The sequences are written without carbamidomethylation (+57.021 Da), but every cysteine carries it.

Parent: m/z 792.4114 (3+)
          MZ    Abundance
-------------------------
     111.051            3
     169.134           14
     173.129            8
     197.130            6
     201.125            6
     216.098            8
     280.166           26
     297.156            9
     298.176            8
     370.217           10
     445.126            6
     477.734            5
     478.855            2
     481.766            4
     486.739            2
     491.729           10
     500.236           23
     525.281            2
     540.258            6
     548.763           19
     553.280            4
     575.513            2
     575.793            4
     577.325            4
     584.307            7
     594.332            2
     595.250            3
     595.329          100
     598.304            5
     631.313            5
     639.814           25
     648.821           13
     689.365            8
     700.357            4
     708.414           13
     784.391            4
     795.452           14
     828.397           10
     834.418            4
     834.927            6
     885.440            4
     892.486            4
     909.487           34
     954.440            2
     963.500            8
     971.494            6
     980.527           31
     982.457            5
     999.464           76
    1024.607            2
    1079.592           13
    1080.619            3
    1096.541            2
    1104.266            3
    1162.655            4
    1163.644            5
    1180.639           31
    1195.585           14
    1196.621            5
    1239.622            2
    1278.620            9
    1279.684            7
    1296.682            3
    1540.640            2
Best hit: SQTVHFQGNPVTVANSIPQAGSK(+8) [99%]
PTMs: a heavy SILAC label on K23 | Elemental formula: C96[13C]6H163N29[15N]2O34 | Calculated monoisotopic mass: 2374.2121 Da | Explained intensity: 85% | Protein's organism: Escherichia coli | Order not fixed by the main ion series: S1-Q2, T3-H5, P18-Q19, A20-K23
Peak labels: 595.33 is y6, 999.46 is b9, 909.49 is y9, 1180.64 is y12, 980.53 is y10, 639.81 is b12-18^2, 500.24 is b9^2, 548.76 is b10^2, 169.13 is int. PV-28, 1195.59 is b11, 795.45 is y8, 648.82 is b12^2, 1079.59 is y11, 708.41 is y7, 370.22 is y4, 491.73 is b9-17^2, 828.40 is b7, 297.16 is int. PQA, 1278.62 is b12-18, 216.10 is b2, 298.18 is y6^2, 173.13 is int. TV-28, 963.50 is y10-17, 689.37 is b13-18^2, 1279.68 is y13, 540.26 is b10-17^2, 201.13 is int. TV, 197.13 is int. PV, 971.49 is y19-18^2, 834.93 is b16^2 M+1, 982.46 is b9-17, 598.30 is b11^2, 1163.64 is y12-18 M+1, 553.28 is b5, 834.42 is b16^2, 577.33 is y6-18, 885.44 is b8, 700.36 is b6, 481.77 is y10-18^2, 1162.66 is y12-18, 1096.54 is b10, 525.28 is a5

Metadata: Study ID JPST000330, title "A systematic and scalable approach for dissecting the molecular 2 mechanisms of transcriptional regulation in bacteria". The origin of the sample is Escherichia coli. Enzyme: trypsin. The instrument in this experiment was LTQ Orbitrap Elite; ions were fragmented by HCD.